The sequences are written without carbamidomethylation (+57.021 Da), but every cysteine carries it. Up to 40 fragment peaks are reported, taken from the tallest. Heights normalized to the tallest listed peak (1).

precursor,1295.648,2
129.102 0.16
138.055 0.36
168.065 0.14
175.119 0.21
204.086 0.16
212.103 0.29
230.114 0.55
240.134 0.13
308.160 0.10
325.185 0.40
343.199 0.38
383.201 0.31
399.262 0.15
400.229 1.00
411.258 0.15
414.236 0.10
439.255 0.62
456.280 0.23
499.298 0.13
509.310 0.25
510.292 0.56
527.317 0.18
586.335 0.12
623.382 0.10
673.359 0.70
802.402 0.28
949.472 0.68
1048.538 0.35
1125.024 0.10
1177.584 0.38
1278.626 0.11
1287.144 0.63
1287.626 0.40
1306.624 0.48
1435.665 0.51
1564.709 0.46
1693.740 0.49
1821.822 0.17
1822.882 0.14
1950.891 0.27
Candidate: QTLLALEKEEEEEVFESSVPQR (secure)
Modified residues: none
Molecular formula: C112H180N28O42
Theoretical neutral mass: 2589.2810 Da
Backbone bonds with an ion: 18 of 21
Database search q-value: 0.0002
Measured neutral mass: 2589.281 Da
Residues whose order the peaks leave open: Q1-T2, E7-K8, P20-Q21
What each peak is:
129.102 0.16 (unassigned)
138.055 0.36 (unassigned)
168.065 0.14 (unassigned)
175.119 0.21 (y1)
204.086 0.16 (unassigned)
212.103 0.29 (b2-18)
230.114 0.55 (b2)
240.134 0.13 (unassigned)
308.160 0.10 (unassigned)
325.185 0.40 (b3-18)
343.199 0.38 (b3)
383.201 0.31 (y3-17)
399.262 0.15 (internal TLLA)
400.229 1.00 (y3)
411.258 0.15 (unassigned)
414.236 0.10 (unassigned)
439.255 0.62 (b4-17)
456.280 0.23 (b4)
499.298 0.13 (y4)
509.310 0.25 (b5-18)
510.292 0.56 (b5-17)
527.317 0.18 (b5)
586.335 0.12 (y5)
623.382 0.10 (unassigned)
673.359 0.70 (y6)
802.402 0.28 (y7)
949.472 0.68 (y8)
1048.538 0.35 (y9)
1125.024 0.10 (unassigned)
1177.584 0.38 (y10)
1278.626 0.11 (unassigned)
1287.144 0.63 (precursor-17^2)
1287.626 0.40 (unassigned)
1306.624 0.48 (y11)
1435.665 0.51 (y12)
1564.709 0.46 (y13)
1693.740 0.49 (y14)
1821.822 0.17 (unassigned)
1822.882 0.14 (unassigned)
1950.891 0.27 (y16)

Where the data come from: The proteins had been digested by trypsin. Measurements were performed with Orbitrap Fusion Lumos as the instrument.